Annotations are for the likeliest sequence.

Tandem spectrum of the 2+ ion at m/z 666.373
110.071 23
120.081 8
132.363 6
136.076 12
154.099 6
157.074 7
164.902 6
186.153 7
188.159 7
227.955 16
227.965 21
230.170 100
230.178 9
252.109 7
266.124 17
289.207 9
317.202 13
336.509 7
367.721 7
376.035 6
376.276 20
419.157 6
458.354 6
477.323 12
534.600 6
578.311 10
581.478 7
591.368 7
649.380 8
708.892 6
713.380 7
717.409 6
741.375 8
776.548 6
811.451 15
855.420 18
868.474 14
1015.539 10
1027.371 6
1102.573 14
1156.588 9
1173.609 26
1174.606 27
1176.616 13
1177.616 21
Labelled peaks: y(1) +K[+229.1629] 376.276, y(2) +T 477.323, y(3) +N 591.368, y(5) +GY 811.451, y(6) +G 868.474, y(7) +F 1015.539, b(1) +[+229.1629]-S 317.202, b(4) +FGG 578.311, b(5) +Y 741.375, b(6) +N 855.420, a(1) 289.207, a(5) 713.380, imm(F) 120.081, imm(Y) 136.076, tag ion 230.170
Putative peptide: [+229.1629]-SFGGYNTK[+229.1629]
Chance of being right: 99%
Mods: a TMT 6/10/11-plex tag on the N-terminus and a TMT 6/10/11-plex tag on K8
Formula: C55[13C]8H96N12[15N]2O17
Monoisotopic mass: 1330.7287 Da
Matched intensity: 45%
Backbone bonds with an ion: 7 of 7
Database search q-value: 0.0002
Order not shown by the fragments: none

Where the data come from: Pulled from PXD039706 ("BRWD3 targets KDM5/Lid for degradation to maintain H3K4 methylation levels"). Sample from Drosophila melanogaster. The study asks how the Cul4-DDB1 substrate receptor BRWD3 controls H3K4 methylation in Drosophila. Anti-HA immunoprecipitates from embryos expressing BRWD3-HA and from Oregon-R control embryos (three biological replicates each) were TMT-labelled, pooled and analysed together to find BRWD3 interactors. Digestion of the proteins employed trypsin. Fragmentation by HCD; spectra measured on Orbitrap Fusion.